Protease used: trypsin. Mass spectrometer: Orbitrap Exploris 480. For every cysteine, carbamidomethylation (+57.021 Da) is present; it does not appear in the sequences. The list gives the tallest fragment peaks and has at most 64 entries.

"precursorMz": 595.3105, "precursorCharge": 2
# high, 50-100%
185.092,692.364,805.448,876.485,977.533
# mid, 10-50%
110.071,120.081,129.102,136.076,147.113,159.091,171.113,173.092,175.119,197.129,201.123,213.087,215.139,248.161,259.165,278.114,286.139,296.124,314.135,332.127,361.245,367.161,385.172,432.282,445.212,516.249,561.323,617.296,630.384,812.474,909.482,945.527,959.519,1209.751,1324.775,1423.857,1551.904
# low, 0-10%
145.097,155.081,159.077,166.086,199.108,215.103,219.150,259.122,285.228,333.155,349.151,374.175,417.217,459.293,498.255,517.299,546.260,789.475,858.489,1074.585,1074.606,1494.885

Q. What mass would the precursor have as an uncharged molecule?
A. Using (m/z − 1.00728) × 2, the mass is 1188.606 Da.

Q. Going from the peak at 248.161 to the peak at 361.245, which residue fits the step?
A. With a residue mass of 113.084, leucine or isoleucine (L/I) matches the gap of 113.084.

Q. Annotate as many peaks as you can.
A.
147.113 y1
248.161 y2
361.245 y3
432.282 y4
561.323 y5
692.364 y6
805.448 y7
876.485 y8
977.533 y9
1074.585 y10
213.087 b2
314.135 b3
385.172 b4
498.255 b5
129.102 y1-H2O
959.519 y9-H2O
296.124 b3-H2O
367.161 b4-H2O
185.092 a2
286.139 a3
145.097 internal TA-CO
155.081 internal TA-H2O
171.113 internal PT-CO
173.092 internal TA
197.129 internal IT-H2O
199.108 internal PT
215.139 internal IT
332.127 internal MEA
374.175 internal IME
417.217 internal TAIM
445.212 internal AIME

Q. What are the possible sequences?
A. DPTAIMEAITK (prob. 0.99)

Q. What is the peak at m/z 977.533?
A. The peak at m/z 977.533 is assigned to y9, which represents the last 9 residues (TAIMEAITK), charge 1+.

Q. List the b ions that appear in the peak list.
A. b2, b3, b4 and b5.

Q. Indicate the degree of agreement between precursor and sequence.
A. Taking 595.3103 as the calculated m/z, the error equals +0.4 ppm.

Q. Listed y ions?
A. y1, y2, y3, y4, y5, y6, y7, y8, y9 and y10.